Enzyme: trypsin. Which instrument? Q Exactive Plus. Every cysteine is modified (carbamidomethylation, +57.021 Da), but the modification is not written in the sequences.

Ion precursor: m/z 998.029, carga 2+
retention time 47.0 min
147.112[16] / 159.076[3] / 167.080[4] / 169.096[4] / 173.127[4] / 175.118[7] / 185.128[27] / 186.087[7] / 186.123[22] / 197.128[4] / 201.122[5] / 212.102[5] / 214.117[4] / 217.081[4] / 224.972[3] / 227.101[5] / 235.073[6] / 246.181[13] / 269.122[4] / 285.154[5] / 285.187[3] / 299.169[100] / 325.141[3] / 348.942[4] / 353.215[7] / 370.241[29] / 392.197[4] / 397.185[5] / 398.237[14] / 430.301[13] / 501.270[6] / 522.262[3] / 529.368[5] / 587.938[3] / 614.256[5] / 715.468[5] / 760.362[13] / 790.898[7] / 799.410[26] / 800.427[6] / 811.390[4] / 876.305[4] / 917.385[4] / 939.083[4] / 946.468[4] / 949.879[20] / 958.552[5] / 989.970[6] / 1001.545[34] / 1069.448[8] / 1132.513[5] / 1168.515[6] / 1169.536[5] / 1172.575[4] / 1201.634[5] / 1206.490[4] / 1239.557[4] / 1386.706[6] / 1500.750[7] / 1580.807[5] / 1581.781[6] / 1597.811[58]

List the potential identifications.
{"IANVPNGQQDNESVVALVK": "firm, 99%"}

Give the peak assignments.
- y1, 147.11
- y2, 246.18
- y4, 430.30
- y5, 529.37
- y7, 715.47
- y9, 958.55
- y11, 1201.63
- y13, 1386.71
- y14, 1500.75
- y15, 1597.81
- y15 2+, 799.41
- b2, 185.13
- b3, 299.17
- b4, 398.24
- y15-NH3 2+, 790.90
- a4, 370.24
- int(AN), 186.09
- int(NV-CO), 186.12
- int(VP), 197.13
- int(PN), 212.10
- int(NV), 214.12
- int(ES), 217.08
- int(PNG), 269.12
- int(ANV), 285.15

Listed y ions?
y1, y2, y4, y5, y7, y9, y11, y13, y14 and y15.